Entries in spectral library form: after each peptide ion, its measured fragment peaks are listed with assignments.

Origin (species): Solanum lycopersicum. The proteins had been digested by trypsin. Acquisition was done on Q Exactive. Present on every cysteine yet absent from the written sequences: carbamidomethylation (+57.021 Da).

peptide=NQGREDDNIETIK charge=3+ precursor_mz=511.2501
111.044 8
115.050 9
120.080 23
129.055 9
129.102 70 y1-H2O
130.086 71 y1-NH3
132.077 57
136.076 39
141.102 6
147.065 10
147.113 100 y1
159.113 38
175.119 9
183.114 6
184.071 7
186.124 9
187.108 8
187.144 28 int TI-CO
209.055 10
213.088 9
215.139 7 int TI
226.082 12 b2-NH3
243.109 6 b2
260.197 39 y2
321.159 6
333.135 8
358.208 8
361.245 58 y3
386.686 7
405.153 7
448.164 6
461.193 7
472.277 36 y4-H2O
482.199 6
490.288 77 y4
573.227 11
603.371 24 y5
636.810 9 y11-NH3++
645.317 47 y11++
645.828 9
666.250 8
687.272 22
700.846 10
709.849 8
781.278 21
798.310 8 b7-NH3
815.325 12 b7
834.396 11
878.295 10
894.331 7
895.324 21
912.356 22
929.380 30 b8
1012.438 11
1030.453 12
1341.815 9
ID confidence: 99%

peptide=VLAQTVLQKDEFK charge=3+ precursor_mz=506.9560
110.072 45
115.087 11
120.081 42 immonium F
129.103 43 y1-H2O
130.086 40 y1-NH3
133.043 4
136.076 38
143.118 4
147.113 55 y1
157.134 6 int LA-CO
173.129 14 int TV-CO
175.120 11
183.077 20
185.129 4 int LA
185.165 100 a2
199.181 12
200.103 44 int AQ
201.124 13 int TV
212.103 4
213.160 26 b2
223.156 5
251.151 4
283.142 16 int AQT-H2O
294.151 5
294.183 19 y2
301.151 19 int AQT
309.132 14
369.242 4
369.740 4
382.212 11
413.126 15
423.224 10 y3
430.241 52
487.326 15
495.295 6 b5-H2O
497.764 4
520.242 5 y4-H2O
526.211 6
538.253 13 y4
543.325 11
554.306 13 y9++
583.231 4
600.325 4
600.414 11
600.823 5
609.330 5 y10-H2O++
609.825 17 y10-NH3++
648.335 6 y5-H2O
653.860 12 y11++
666.345 24 y5
680.387 4
685.394 4
753.331 24
776.391 5 y6-H2O
777.391 17
778.382 5
785.358 11
787.392 6
794.406 26 y6
814.440 5
899.438 4
907.488 54 y7
1006.556 17 y8
1107.608 37 y9
ID confidence: 99%

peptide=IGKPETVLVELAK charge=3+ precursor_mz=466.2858
110.071 35
120.081 58
129.102 100 y1-H2O
130.086 49 y1-NH3
136.076 71
141.102 12 b3-H2O++
147.044 8
147.113 79 y1
157.134 8
159.092 9
175.119 42
181.098 12
182.128 17
183.114 9
186.125 10
197.128 8
199.108 11
199.181 8
215.140 8
218.150 16 y2
227.103 11
229.117 8
287.139 30
310.141 11
331.235 15 y3
333.214 13
342.202 12 int LVE
400.227 16
423.262 46
446.295 14
460.276 16 y4
522.305 27
549.820 10 y10++
559.354 17
593.341 43
626.354 14 b6
672.429 15 y6
706.423 15
725.421 9 b7
845.512 13
ID confidence: 99%

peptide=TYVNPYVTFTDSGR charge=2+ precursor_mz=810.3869
110.071 7
120.081 6 immonium F
136.076 33 immonium Y
147.112 4
159.092 14
174.088 5
175.119 23 y1
179.049 7
185.056 5
186.124 6 int VN-CO
202.082 27
211.146 4
214.119 11 int VN
217.082 6 int TD
225.623 6
233.129 8 int PY-CO
235.145 6 int YV-CO
237.123 77 a2
251.103 5
261.124 7 int PY
263.140 5 int YV
264.471 4
265.118 65 b2
275.081 6
313.114 5
319.172 17 y3
325.188 7
331.126 22
331.220 15
339.078 14
364.187 7 b3
371.176 6
375.166 7 int NPY
379.294 4
385.139 4
402.162 7
535.247 15 y5
535.327 4
560.292 5
598.307 6
615.312 5
623.320 15
682.319 8 y6
740.374 6
783.363 46 y7
783.894 6
819.403 23 b7-H2O
824.427 16
860.923 22
875.452 5
882.439 27 y8
895.457 5
916.432 13
916.946 17
925.447 20
936.374 6
957.448 8
981.990 14
1001.403 6
1017.490 13
1045.498 8 y9
1142.552 100 y10
1256.593 29 y11
1355.660 16 y12
ID confidence: 99%

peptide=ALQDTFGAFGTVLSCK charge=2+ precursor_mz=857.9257
120.081 26 immonium F
129.102 11 y1-H2O
136.076 9
147.113 10 y1
157.133 56 a2
159.113 6
171.113 6
185.128 34 b2
187.143 6
225.501 6
228.135 7
242.150 9 int LQ
244.093 51 int QD
248.071 6 int SC
261.159 7
270.143 16
288.157 8
300.881 6
303.178 25
307.144 39 y2
310.103 7
311.171 8
313.188 9 b3
327.130 20 int QDT-H2O
328.115 8
345.141 12 int QDT
357.179 7 int LQD
362.207 6
383.230 7
394.175 66 y3
440.219 7
475.181 12
507.260 60 y4
515.261 6
529.268 11 b5
532.207 11
606.328 25 y5
628.346 8
706.435 7
756.860 11 y14-H2O++
764.395 51 y7
810.359 7
911.471 62 y8
968.429 50
982.502 26 y9
1039.524 100 y10
1067.498 23
1168.551 27
1186.596 47 y11
1287.642 31 y12
1315.605 36
1402.668 33 y13
ID confidence: 99%